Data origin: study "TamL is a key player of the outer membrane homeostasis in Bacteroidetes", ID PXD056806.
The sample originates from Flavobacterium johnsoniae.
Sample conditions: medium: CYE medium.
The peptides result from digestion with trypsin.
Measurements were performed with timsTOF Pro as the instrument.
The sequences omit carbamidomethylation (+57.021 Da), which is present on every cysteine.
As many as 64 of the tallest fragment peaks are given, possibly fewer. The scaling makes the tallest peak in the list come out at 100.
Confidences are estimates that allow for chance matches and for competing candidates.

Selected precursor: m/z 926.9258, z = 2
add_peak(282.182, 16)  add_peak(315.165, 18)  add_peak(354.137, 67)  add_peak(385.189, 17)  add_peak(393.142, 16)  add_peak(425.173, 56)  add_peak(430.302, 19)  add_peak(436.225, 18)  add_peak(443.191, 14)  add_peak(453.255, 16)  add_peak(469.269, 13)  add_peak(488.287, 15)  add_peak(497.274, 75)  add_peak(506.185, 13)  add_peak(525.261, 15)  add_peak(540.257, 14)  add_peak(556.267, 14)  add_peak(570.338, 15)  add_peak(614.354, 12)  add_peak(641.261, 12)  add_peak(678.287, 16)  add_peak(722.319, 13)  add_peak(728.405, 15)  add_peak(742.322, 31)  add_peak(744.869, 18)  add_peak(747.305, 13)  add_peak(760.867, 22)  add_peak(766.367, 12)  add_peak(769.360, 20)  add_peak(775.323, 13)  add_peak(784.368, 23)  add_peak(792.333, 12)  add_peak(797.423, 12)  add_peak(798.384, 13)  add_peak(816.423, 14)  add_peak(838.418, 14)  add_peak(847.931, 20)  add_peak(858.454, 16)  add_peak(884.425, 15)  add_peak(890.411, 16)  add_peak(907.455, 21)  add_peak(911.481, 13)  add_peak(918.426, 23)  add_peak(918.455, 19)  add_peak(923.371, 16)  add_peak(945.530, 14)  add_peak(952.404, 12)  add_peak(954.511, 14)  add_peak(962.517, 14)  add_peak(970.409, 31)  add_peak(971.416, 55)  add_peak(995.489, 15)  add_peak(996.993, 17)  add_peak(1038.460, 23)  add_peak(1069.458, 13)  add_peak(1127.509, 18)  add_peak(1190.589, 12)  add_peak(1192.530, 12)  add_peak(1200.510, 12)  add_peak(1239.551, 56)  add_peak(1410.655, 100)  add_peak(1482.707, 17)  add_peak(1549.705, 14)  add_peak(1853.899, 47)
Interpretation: EQNAPIMVNNYDWMK
Assignment confidence: 0.90
Calculated monoisotopic mass: 1851.8284 Da
Error: +4.7 ppm
Explained intensity: 32%
Backbone bonds with an ion: 6 of 14
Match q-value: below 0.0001
Species: Flavobacterium johnsoniae
Neutral mass: 1851.837 Da
Order not shown by the fragments: E1-Q2, N3-A4, P5-I6, Y11-K15
Peak identities:
742.322 → y5
970.409 → y7
1069.458 → y8
1200.510 → y9
1410.655 → y11
798.384 → y13 2+
443.191 → b4
784.368 → b7
952.404 → y7-H2O
354.137 → b3-H2O
425.173 → b4-H2O
766.367 → b7-H2O
918.426 → precursor-NH3 2+
282.182 → int API
393.142 → int NYD